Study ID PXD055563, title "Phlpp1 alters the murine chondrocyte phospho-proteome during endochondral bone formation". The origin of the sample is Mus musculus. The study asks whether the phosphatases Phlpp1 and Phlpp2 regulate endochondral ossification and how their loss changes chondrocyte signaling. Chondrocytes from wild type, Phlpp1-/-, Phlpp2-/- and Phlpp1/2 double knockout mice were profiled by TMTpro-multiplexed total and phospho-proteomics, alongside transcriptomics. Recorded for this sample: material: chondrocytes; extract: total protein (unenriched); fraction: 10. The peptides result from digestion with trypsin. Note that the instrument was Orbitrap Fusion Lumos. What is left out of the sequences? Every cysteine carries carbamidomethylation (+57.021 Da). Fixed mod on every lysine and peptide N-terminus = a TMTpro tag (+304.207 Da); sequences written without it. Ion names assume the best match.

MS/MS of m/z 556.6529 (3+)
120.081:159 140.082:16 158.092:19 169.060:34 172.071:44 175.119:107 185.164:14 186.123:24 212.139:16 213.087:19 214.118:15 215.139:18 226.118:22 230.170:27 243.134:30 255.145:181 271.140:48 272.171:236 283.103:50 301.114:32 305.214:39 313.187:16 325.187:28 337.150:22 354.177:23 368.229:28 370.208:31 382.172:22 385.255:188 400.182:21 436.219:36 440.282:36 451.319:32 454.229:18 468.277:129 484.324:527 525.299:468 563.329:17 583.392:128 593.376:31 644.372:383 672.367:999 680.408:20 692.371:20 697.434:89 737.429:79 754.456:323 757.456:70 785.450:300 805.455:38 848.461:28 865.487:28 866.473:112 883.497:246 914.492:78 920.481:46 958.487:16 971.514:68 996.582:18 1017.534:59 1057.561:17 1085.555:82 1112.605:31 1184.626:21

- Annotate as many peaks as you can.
  y(1) (175.119); y(2) (272.171); y(3) (385.255); y(4) (484.324); y(5) (583.392); y(6) (697.434); y(7) (754.456); y(8) (883.497); y(9) (996.582); b(1) (468.277); b(2) (525.299); b(3) (672.367); b(4) (785.450); b(5) (914.492); b(6) (971.514); b(7) (1085.555); b(8) (1184.626); y(1)-NH3 (158.092); y(2)-NH3 (255.145); y(3)-NH3 (368.229); y(6)-NH3 (680.408); y(7)-NH3 (737.429); y(8)-H2O (865.487); y(8)-NH3 (866.473); y(10)-H2O²⁺ (563.329); a(1) (440.282); a(3) (644.372); a(4) (757.456); a(7) (1057.561); GN internal (172.071); NV-CO internal (186.123); NV internal (214.118); IE-CO internal (215.139); IE internal (243.134); GNV internal (271.140); EGN-H2O internal (283.103); EGN internal (301.114); NVV internal (313.187); GNVV internal (370.208); EGNV internal (400.182); immonium F (120.081); whole tag (305.214)

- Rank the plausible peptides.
  YGFIEGNVVIPR
Est. probability: 0.99

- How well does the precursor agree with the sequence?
  Error +0.1 ppm vs. calculated m/z 556.6529.

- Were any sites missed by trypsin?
  No, none.

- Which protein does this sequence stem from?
  CD44 antigen (Cd44, P15379), residues 81 to 92.

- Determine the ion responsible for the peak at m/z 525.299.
  m/z 525.299 = b(2); the first 2 residues (YG), charge 1+.